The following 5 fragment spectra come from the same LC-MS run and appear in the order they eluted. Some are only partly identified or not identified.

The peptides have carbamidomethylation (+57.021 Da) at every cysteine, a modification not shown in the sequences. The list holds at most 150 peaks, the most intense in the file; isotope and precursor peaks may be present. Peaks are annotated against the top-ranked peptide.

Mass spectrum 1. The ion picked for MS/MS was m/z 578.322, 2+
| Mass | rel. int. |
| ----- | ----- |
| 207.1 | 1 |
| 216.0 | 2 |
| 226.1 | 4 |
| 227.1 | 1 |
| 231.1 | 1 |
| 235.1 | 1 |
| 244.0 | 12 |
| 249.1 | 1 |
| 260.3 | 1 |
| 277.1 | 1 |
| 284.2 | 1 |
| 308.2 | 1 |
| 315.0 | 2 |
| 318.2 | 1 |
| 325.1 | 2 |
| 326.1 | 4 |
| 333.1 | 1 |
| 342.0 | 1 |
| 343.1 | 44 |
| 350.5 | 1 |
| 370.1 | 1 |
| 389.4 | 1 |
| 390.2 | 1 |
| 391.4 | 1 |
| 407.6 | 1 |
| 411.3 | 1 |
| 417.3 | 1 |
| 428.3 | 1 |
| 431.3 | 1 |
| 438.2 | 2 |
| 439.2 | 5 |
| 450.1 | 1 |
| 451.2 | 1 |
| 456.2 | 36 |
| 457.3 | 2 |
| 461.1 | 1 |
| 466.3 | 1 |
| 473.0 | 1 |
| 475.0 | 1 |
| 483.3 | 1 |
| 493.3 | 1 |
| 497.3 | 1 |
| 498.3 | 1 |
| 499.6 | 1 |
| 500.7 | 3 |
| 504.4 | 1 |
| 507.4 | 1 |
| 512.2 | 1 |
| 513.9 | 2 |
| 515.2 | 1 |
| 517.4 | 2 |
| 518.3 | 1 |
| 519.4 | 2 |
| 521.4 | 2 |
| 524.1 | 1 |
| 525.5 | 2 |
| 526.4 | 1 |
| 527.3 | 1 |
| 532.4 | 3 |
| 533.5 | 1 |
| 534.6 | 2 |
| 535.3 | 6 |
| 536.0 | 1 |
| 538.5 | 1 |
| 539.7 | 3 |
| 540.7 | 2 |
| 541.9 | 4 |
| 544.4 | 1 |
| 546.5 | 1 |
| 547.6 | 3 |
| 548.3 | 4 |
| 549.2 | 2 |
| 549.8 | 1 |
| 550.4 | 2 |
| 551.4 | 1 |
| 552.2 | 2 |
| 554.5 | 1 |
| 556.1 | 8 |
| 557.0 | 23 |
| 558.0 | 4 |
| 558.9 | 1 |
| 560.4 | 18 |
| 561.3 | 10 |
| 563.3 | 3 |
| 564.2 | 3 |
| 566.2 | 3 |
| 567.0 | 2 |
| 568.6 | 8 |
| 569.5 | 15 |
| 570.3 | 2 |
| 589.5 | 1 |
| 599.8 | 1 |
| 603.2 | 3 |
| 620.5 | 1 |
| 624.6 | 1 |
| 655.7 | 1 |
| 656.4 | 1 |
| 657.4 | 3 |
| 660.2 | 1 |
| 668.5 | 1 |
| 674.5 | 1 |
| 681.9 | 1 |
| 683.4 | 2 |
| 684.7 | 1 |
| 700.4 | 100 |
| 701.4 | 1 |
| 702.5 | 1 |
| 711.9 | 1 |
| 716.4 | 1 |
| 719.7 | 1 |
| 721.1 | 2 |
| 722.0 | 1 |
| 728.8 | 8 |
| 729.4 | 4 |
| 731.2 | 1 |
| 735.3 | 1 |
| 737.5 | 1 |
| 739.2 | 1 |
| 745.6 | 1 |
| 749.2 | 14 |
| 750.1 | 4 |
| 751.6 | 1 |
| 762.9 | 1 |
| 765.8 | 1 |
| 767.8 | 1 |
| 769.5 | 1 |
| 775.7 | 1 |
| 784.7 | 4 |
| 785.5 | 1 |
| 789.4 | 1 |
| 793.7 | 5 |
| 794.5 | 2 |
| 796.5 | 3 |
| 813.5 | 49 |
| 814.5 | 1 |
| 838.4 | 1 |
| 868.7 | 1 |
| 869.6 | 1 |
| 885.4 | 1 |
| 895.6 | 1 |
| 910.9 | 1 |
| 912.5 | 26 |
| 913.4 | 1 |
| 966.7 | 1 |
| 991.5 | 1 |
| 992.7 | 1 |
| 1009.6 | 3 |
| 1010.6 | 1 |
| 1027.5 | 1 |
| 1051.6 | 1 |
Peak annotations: y(4) 532.4 | y(5) +A 603.2 | y(6) +P 700.4 | y(7) +L 813.5 | y(8) +V 912.5 | y(9)++ +E 521.4 | b(2) +NE 244.0 | b(3) +V 343.1 | b(4) +L 456.2 | b(9) 1009.6 | y(7)-NH3 796.5 | b(2)-H2O 226.1 | b(3)-H2O 325.1 | b(3)-NH3 326.1 | b(4)-NH3 439.2 | b(5)-H2O 535.3 | a(2) 216.0 | parent-H2O++ 569.5 | b(4) 13C 457.3 | y(6) 13C 701.4 | y(7) 13C 814.5 | y(8) 13C 913.4 | b(9) 13C 1010.6
Candidates, best first:
- NEVLPADVK(+43.01)K (prob. 85%)

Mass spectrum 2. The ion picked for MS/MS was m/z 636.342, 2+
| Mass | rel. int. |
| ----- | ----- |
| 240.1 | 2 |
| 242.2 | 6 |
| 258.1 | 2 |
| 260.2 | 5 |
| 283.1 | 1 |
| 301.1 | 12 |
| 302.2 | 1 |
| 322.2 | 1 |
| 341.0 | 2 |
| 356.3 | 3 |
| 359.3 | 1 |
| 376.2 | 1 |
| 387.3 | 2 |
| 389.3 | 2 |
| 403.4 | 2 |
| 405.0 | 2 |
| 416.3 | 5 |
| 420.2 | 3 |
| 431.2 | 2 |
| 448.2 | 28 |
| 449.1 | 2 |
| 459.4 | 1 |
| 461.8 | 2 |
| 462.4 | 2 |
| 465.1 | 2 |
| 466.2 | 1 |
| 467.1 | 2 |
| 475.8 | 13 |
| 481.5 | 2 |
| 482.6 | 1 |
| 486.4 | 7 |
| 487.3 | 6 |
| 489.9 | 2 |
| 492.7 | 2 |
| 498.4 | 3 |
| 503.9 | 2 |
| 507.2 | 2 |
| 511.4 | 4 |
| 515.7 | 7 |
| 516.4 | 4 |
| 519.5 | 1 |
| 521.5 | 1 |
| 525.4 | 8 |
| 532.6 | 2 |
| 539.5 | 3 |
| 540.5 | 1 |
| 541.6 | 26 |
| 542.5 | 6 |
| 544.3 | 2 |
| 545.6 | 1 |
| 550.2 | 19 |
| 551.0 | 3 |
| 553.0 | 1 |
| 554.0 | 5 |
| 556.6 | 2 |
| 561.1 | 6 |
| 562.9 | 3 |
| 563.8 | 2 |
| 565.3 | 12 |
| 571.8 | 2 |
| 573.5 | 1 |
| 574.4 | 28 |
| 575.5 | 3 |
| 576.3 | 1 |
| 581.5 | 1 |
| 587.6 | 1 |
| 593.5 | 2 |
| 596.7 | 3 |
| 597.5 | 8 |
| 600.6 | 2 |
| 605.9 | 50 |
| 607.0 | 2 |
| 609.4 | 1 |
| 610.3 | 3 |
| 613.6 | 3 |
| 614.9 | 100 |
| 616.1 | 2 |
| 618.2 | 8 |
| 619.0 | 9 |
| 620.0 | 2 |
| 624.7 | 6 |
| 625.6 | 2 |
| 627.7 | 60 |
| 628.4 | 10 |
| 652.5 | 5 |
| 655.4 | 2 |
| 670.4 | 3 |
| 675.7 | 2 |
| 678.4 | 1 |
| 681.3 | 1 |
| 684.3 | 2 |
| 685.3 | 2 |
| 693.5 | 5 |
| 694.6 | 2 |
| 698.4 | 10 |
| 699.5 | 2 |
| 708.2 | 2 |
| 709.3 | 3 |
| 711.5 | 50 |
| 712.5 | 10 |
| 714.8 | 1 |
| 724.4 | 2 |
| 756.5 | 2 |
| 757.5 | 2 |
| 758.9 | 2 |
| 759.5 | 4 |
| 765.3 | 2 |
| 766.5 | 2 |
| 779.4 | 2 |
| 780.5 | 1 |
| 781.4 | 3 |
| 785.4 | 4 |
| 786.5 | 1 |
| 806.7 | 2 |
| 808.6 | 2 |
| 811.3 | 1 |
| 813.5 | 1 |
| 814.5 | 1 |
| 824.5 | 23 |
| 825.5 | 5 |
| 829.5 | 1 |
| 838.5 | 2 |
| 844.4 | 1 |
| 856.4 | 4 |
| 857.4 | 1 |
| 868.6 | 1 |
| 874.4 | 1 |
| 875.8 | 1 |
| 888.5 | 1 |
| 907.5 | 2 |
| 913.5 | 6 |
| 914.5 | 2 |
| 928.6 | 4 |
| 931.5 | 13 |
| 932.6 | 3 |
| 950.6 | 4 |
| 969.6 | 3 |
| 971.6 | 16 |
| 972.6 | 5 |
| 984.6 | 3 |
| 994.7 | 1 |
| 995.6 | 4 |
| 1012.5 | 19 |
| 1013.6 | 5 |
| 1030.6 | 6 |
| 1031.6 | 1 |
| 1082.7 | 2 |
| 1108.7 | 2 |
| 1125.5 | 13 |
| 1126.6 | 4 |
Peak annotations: y(2) +LK 260.2 | y(4) +GV 416.3 | y(6) +SA 574.4 | y(7) +H 711.5 | y(8) +L 824.5 | y(9) +F 971.6 | y(10)++ +Q 550.2 | b(2) +(+43.01)-EQ 301.1 | b(3) +F 448.2 | b(5) +LH 698.4 | b(6) +S 785.4 | b(7) +A 856.4 | b(8) +G 913.5 | b(9) +V 1012.5 | b(10) +L 1125.5 | y(2)-H2O 242.2 | y(7)-H2O 693.5 | y(10)-NH3 1082.7 | a(3) 420.2 | a(5) 670.4 | parent-H2O++ 627.7 | b(3) 13C 449.1 | y(6) 13C 575.5 | y(7)-H2O 13C 694.6 | b(5) 13C 699.5 | y(7) 13C 712.5 | b(6) 13C 786.5 | y(8) 13C 825.5 | b(7) 13C 857.4 | b(8) 13C 914.5 | y(9) 13C 972.6 | b(9) 13C 1013.6 | b(10) 13C 1126.6
Candidates, best first:
- (+43.01)-EQFLHSAGVLK (prob. 90%)

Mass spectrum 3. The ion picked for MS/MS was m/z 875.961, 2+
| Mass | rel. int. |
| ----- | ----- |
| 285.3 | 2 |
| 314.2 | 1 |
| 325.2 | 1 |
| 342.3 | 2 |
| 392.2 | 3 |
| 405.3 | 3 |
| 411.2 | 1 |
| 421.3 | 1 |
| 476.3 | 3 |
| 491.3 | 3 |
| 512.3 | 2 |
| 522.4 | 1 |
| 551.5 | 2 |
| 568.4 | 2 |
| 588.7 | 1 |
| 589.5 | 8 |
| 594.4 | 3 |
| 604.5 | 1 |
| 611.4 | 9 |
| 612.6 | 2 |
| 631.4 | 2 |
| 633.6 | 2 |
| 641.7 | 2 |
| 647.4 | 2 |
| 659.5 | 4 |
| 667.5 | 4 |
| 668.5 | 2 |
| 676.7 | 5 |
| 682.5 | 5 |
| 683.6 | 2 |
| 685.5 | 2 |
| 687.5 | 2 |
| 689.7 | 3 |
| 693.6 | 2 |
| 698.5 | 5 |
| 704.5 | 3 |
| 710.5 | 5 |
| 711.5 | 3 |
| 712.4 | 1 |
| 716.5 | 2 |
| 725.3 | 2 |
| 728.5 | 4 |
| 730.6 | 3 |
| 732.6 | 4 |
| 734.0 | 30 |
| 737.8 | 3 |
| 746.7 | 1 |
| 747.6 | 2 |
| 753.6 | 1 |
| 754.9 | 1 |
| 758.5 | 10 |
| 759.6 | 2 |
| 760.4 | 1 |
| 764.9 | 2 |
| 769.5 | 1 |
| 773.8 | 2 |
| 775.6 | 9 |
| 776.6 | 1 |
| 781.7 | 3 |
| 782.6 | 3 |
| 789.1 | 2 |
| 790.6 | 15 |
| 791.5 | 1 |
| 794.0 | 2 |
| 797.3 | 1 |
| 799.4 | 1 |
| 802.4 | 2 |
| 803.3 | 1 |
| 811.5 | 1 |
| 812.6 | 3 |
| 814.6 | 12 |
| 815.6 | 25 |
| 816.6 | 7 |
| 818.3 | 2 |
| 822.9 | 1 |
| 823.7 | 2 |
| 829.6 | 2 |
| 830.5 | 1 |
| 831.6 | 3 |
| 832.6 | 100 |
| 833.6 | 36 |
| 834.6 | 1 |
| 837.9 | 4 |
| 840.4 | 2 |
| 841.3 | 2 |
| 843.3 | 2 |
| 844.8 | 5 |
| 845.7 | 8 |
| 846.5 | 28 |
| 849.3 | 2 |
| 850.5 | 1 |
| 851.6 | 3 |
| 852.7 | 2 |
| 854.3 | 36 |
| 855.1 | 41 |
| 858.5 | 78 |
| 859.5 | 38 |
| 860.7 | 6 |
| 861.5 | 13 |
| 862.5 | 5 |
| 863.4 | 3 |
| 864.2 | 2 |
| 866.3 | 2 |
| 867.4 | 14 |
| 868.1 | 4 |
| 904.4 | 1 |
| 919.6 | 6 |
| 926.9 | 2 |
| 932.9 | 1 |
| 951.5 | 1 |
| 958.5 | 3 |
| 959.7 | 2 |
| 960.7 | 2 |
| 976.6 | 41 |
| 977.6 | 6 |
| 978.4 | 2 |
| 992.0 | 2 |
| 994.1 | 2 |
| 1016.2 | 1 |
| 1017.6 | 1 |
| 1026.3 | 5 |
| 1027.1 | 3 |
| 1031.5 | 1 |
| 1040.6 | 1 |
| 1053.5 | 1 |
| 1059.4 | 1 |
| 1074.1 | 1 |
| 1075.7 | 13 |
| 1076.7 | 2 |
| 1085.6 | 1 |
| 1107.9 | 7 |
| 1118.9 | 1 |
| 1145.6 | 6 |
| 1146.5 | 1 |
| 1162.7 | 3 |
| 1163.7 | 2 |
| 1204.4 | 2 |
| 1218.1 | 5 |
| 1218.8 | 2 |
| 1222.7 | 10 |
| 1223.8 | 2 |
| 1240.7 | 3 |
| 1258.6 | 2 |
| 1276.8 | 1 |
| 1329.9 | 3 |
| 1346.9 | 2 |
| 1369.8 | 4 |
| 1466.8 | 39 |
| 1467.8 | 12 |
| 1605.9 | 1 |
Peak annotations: y(4) 405.3 | y(5) +A 476.3 | y(6) +L 589.5 | y(7) +D 704.5 | y(10) +GSA 919.6 | y(11) +G 976.6 | y(12) +V 1075.7 | y(13) +F 1222.7 | y(14) +F 1369.8 | y(14)++ 685.5 | y(15) +P 1466.8 | y(15)++ 734.0 | y(16)++ +I 790.6 | b(7) 832.6 | b(11) 1162.7 | b(13) +LA 1346.9 | b(4)-NH3 512.3 | b(5)-NH3 659.5 | b(7)-H2O 814.6 | b(7)-NH3 815.6 | b(11)-NH3 1145.6 | b(13)-NH3 1329.9 | b(6)-NH3 or y(8)-NH3 758.5 | b(6) or y(8) 775.6 | parent-H2O++ 867.4 | b(7)-NH3 13C 816.6 | b(7) 13C 833.6 | y(11) 13C 977.6 | y(12) 13C 1076.7 | b(11)-NH3 13C 1146.5 | b(11) 13C 1163.7 | y(13) 13C 1223.8 | y(15) 13C 1467.8
Candidates, best first:
- (+43.01)-KIPFFVGGSADLAGSNK (prob. 75%)
- K(+43.01)IPFFVGGSADLAGSNK (prob. 15%)
Same sequence; the site is what is uncertain.

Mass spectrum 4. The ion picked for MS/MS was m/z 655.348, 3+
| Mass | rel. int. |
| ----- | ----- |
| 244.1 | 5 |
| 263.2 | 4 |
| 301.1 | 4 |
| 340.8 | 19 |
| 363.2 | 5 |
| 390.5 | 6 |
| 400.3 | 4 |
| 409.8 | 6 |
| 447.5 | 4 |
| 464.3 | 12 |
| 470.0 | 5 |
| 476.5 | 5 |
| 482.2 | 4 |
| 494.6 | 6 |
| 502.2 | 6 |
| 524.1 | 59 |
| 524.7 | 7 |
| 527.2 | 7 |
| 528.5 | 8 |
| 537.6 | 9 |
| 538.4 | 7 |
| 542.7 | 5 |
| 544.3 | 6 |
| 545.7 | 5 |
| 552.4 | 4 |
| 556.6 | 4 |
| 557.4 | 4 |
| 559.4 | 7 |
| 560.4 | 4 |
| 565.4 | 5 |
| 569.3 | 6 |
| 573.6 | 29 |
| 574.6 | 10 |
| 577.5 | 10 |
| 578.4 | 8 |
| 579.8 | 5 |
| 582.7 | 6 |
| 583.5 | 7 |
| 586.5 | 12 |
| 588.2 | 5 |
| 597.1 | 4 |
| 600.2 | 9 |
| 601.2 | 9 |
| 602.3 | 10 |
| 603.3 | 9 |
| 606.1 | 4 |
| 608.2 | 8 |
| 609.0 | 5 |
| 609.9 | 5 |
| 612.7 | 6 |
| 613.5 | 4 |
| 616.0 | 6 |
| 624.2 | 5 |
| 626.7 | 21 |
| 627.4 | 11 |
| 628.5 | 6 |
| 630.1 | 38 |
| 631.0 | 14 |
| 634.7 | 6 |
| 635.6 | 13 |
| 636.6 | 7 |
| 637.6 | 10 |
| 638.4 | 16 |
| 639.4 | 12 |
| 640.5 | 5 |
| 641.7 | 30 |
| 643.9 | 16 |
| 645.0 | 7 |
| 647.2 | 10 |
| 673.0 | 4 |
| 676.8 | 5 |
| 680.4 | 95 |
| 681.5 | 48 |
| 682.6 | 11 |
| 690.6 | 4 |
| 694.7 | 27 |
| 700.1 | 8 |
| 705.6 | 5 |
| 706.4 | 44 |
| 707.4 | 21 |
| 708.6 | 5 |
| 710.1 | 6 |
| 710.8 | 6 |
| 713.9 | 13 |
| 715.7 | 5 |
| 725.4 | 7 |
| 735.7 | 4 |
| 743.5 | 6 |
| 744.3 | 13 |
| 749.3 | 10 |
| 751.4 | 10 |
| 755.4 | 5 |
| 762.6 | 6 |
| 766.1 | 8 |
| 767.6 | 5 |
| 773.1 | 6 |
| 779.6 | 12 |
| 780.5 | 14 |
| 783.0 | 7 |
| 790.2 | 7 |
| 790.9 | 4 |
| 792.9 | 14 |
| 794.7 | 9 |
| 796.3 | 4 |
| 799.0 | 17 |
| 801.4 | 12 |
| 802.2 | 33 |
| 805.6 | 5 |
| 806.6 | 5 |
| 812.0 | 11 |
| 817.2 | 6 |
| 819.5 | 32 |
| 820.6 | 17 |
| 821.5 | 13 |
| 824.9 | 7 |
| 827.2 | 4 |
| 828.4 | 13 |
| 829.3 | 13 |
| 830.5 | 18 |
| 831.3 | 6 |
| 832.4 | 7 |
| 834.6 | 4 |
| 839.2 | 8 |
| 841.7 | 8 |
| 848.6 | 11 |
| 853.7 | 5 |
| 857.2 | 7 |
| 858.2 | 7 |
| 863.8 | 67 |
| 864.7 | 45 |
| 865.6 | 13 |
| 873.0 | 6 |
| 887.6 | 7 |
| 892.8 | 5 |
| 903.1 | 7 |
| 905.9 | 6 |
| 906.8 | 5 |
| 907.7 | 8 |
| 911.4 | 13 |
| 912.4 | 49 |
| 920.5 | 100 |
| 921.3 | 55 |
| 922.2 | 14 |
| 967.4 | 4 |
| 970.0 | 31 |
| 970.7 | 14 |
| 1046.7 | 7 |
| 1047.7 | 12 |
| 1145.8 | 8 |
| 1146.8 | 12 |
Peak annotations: y(3) +ESK 363.2 | y(4) +T 464.3 | y(5) +I 577.5 | y(6) +E 706.4 | y(7) +I 819.5 | y(15)++ 911.4 | y(15)+++ 608.2 | b(8)++ 524.1 | b(9) +V 1145.8 | b(9)++ 573.6 | b(10)++ +I 630.1 | b(11)++ +E 694.7 | b(12)++ +I 751.4 | b(6)-NH3 744.3 | b(13)++ or y(7)-H2O 801.4 | y(6) 13C 707.4 | y(7) 13C 820.6
Candidates, best first:
- (+43.01)-VYDQVLERVIEITESK (prob. 75%)

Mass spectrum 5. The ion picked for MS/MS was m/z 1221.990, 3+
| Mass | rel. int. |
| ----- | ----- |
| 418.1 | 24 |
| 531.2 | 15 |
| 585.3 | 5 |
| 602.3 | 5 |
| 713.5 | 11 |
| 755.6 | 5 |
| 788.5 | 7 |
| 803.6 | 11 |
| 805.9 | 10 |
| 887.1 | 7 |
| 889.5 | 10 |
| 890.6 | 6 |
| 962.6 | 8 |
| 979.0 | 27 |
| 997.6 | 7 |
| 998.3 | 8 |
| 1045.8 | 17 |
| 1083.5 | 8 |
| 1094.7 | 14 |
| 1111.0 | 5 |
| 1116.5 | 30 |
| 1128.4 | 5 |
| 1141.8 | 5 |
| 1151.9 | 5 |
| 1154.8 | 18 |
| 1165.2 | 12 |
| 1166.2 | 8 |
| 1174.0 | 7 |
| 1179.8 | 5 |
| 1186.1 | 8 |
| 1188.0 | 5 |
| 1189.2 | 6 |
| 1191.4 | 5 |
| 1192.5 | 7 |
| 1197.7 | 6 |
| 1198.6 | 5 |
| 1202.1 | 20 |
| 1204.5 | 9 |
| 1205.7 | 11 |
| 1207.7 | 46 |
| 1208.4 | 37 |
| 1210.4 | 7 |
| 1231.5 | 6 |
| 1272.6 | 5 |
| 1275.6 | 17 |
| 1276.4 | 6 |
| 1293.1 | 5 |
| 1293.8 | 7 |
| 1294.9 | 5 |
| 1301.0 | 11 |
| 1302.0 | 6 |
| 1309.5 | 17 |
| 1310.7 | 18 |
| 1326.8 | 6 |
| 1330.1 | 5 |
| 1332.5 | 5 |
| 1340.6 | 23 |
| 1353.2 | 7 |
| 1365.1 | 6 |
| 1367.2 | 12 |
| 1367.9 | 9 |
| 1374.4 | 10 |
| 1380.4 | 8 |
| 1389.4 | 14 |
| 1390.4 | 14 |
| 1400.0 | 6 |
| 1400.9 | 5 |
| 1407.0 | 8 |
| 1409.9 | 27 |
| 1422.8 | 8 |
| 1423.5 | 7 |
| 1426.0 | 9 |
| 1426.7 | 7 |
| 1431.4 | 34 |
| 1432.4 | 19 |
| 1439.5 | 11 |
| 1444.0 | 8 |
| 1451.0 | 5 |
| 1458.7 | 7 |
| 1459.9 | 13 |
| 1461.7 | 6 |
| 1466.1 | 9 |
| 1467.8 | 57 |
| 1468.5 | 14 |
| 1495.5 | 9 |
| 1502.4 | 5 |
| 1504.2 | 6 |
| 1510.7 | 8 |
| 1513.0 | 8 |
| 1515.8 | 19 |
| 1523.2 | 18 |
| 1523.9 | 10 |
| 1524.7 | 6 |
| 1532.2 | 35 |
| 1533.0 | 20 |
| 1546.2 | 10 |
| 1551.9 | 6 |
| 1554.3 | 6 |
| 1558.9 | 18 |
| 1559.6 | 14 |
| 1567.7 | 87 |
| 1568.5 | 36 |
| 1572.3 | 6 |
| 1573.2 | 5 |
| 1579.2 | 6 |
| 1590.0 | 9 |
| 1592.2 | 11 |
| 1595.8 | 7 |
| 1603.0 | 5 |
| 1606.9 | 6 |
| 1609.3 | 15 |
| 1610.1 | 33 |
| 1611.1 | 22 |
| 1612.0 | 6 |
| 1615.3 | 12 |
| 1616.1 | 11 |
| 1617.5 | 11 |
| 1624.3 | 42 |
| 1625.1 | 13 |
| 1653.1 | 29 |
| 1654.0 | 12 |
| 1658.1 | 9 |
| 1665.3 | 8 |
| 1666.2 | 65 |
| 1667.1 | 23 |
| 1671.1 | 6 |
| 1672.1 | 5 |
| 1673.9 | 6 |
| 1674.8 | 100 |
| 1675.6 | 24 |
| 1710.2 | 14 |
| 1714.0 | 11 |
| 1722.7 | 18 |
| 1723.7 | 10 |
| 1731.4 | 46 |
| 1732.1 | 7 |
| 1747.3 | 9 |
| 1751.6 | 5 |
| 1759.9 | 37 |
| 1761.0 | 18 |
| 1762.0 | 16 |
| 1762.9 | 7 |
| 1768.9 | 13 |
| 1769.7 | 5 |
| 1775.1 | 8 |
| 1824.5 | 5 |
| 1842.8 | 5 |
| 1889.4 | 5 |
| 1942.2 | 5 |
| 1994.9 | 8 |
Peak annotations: y(8) 803.6 | y(10) +LE 1045.8 | y(12) +VR 1301.0 | y(13) +V 1400.0 | y(14) +L 1513.0 | y(15) +P 1610.1 | y(19)++ 997.6 | y(22)++ +RQV 1189.2 | y(24)++ +AT 1275.6 | y(26)++ +VE 1389.4 | y(28)++ +GV 1467.8 | y(28)+++ 979.0 | y(29)++ +E 1532.2 | y(31)++ +IA 1624.3 | b(3) +(+43.01)-CDV 418.1 | b(5) +IA 602.3 | b(7) +EG 788.5 | b(15) 1671.1 | b(18) +GLT 1942.2 | b(24)++ 1310.7 | b(25)++ +L 1367.2 | b(26)++ +E 1431.4 | b(27)++ +G 1459.9 | b(31)++ 1674.8 | b(33)++ +LG 1759.9 | b(18)-H2O++ 962.6 | b(4) or y(5) 531.2 | b(6)-H2O or b(13)-H2O++ 713.5 | y(33)+++ or b(32)+++ 1154.8 | y(30)++ or b(29)++ 1567.7 | y(33)++ or b(32)++ 1731.4 | y(12) 13C 1302.0 | y(13) 13C 1400.9 | y(15) 13C 1611.1 | b(15) 13C 1672.1
Candidates, best first:
- (+43.01)-CDVIAEGVVEATRQVGLTLPLVVRLEGTNVDLGK (prob. 70%)

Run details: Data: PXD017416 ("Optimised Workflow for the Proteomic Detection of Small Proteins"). Source organism: Bacillus subtilis subsp. subtilis str. 168. Sample conditions: strain: 168 trp+; material: cells; extract: Lys-C digest; method: LTQ Orbitrap Elite, CID. Ions fragmented via CID. Fragment masses are of low resolution, good to about 0.5 m/z.